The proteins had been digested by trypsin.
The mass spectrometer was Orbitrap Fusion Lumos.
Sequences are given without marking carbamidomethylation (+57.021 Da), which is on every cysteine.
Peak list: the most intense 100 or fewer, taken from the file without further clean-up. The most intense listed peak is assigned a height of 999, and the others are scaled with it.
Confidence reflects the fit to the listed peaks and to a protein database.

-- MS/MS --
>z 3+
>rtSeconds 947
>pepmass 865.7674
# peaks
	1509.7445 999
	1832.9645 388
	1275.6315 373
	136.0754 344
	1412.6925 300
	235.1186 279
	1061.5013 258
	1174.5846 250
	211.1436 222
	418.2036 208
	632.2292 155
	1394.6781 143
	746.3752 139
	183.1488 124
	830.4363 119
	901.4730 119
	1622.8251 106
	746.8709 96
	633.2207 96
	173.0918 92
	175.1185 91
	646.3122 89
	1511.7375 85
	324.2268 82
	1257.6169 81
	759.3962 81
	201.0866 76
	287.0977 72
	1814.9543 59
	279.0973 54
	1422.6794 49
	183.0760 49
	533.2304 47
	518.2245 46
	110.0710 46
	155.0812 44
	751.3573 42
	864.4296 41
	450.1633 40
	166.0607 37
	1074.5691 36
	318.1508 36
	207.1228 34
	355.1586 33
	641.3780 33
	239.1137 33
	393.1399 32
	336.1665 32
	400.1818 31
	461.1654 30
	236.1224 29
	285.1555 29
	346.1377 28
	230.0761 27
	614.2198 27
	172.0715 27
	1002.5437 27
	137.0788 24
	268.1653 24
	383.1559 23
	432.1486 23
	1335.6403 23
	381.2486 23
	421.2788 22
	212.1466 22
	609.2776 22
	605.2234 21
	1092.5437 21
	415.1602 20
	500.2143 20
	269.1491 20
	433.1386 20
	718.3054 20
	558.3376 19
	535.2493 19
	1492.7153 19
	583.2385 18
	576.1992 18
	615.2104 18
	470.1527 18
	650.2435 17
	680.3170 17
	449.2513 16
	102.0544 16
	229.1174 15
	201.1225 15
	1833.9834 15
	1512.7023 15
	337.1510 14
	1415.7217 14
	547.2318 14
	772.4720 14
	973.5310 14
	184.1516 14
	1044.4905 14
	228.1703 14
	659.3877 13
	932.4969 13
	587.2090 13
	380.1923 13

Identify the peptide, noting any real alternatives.
EAYDNGLPLLPHTLCAAILDQDR - almost certain, 99%

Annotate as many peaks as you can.
102.0544: a1 | 110.0710: immonium H | 136.0754: immonium Y | 137.0788: immonium Y M+1 | 172.0715: NG internal | 173.0918: a2 | 175.1185: y1 | 183.0760: b2-H2O | 183.1488: LP-CO internal | 184.1516: LP-CO internal M+1 | 201.0866: b2 | 201.1225: LD-CO internal | 207.1228: PH-CO internal | 211.1436: LP internal | 212.1466: LP internal M+1 | 229.1174: LD internal | 230.0761: DN internal | 235.1186: PH internal | 236.1224: PH internal M+1 | 239.1137: HT internal | 268.1653: GLP internal | 279.0973: YD internal | 285.1555: NGL internal | 287.0977: DNG internal | 324.2268: LPL internal | 336.1665: PHT internal | 346.1377: b3-H2O | 381.2486: GLPL internal | 393.1399: YDN internal | 400.1818: DNGL internal | 418.2036: y3 | 421.2788: PLLP internal | 449.2513: LPHT internal | 450.1633: YDNG internal | 461.1654: b4-H2O | 533.2304: y4 | 558.3376: PLLPH internal | 609.2776: PHTLC internal | 632.2292: b6-H2O | 646.3122: y5 | 650.2435: b6 | 659.3877: PLLPHT internal | 680.3170: PHTLCA internal | 746.3752: y13-H2O 2+ | 746.8709: y13-H2O 2+ M+1 | 759.3962: y6 | 830.4363: y7 | 901.4730: y8 | 973.5310: y17 2+ | 1061.5013: y9 | 1174.5846: y10 | 1257.6169: y11-H2O | 1275.6315: y11 | 1394.6781: y12-H2O | 1412.6925: y12 | 1492.7153: y13-NH3 | 1509.7445: y13 | 1622.8251: y14 | 1814.9543: y16-H2O | 1832.9645: y16 | 1833.9834: y16 M+1

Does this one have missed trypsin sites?
None present.